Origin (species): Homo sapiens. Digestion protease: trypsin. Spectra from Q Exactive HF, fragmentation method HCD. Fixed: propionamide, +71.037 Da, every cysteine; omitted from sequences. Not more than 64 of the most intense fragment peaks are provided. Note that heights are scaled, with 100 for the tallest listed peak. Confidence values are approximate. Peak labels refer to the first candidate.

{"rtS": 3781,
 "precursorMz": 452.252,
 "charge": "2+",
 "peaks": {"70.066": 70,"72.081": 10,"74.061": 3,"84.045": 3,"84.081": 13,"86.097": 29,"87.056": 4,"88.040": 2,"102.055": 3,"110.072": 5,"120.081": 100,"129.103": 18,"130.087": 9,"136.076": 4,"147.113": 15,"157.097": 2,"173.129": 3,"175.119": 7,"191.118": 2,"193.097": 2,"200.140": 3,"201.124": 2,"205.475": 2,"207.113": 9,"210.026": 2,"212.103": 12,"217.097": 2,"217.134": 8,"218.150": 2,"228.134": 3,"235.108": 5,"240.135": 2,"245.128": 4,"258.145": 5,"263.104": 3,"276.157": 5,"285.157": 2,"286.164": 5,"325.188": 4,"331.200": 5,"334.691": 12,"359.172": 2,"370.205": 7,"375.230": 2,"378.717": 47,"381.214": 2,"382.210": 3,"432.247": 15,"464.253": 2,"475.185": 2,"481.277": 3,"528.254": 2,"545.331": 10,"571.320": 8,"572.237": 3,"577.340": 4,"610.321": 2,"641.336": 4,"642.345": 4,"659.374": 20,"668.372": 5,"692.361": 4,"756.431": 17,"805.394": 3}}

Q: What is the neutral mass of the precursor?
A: It is 902.489 Da, since (m/z − 1.00728) × 2 gives that value.

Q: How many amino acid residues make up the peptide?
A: Length: 8 residues.

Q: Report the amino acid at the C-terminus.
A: That is lysine (K).

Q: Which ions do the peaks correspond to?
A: {"F immonium": 120.081, "P immonium": 70.066, "y7++": 378.717, "L/I immonium": 86.097, "y6": 659.374, "y1-H2O": 129.103, "y7": 756.431, "y4": 432.247, "y1": 147.113, "K-NH3 immonium": 84.081, "int. PN": 212.103, "y5": 545.331, "V immonium": 72.081, "y1-NH3": 130.087, "a2": 217.134, "y7-NH3++": 370.205, "y2": 276.157, "y2-H2O": 258.145, "N immonium": 87.056, "b2": 245.128, "y6-NH3": 642.345, "int. PNI": 325.188, "int. PNIGV": 481.277, "int. NI": 228.134, "E-H2O immonium": 84.045, "E immonium": 102.055, "int. PNIG": 382.210, "int. NI-CO": 200.140, "int. GV": 157.097, "int. NIG": 285.157, "int. PNIGVE": 610.321, "b3": 359.172}

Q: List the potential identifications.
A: FPNIGVEK - confident, 99%

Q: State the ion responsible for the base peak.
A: m/z 120.081: F immonium, the immonium ion of phenylalanine.

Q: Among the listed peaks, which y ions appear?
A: y1, y2, y4, y5, y6 and y7.

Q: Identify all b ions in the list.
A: b2 and b3.